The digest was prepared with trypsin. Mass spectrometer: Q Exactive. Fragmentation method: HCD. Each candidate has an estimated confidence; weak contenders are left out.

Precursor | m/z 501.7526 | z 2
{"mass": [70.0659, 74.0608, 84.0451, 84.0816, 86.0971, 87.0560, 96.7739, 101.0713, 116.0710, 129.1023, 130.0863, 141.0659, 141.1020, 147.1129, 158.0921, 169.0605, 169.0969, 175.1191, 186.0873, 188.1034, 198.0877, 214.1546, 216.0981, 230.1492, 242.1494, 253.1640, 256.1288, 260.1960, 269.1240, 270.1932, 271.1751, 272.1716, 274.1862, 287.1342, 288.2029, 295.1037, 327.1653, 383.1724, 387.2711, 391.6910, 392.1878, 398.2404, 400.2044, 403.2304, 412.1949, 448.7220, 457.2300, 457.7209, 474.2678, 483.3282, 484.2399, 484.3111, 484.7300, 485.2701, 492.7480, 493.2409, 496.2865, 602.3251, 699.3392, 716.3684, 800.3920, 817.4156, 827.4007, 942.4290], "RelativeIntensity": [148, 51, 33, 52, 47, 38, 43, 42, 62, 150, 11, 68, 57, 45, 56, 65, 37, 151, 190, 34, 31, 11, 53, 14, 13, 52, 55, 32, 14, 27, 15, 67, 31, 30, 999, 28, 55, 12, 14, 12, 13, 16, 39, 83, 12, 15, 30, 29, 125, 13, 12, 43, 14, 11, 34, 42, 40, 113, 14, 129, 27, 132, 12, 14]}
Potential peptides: {"ANTNQADLR": "99%"}
Modifications: none; Formula: C39H67N15O16; Explained intensity: 68%; Bonds covered: 7 of 8; Order not shown by the fragments: A1-N2
Annotated peaks: 74.0608 imm. T | 84.0451 imm. Q-NH3 | 86.0971 imm. L/I | 87.0560 imm. N | 101.0713 imm. Q | 158.0921 a2 | 169.0605 b2-NH3 | 175.1191 y1 | 186.0873 b2 | 188.1034 internal NT-CO | 198.0877 internal NT-H2O | 216.0981 internal NT | 269.1240 b3-H2O | 270.1932 y2-H2O | 271.1751 y2-NH3 | 287.1342 b3 | 288.2029 y2 | 400.2044 y7-H2O(2+) | 403.2304 y3 | 457.2300 y8-H2O(2+) | 457.7209 y8-NH3(2+) | 474.2678 y4 | 492.7480 prec-H2O(2+) | 493.2409 prec-NH3(2+) | 602.3251 y5 | 699.3392 y6-NH3 | 716.3684 y6 | 800.3920 y7-NH3 | 817.4156 y7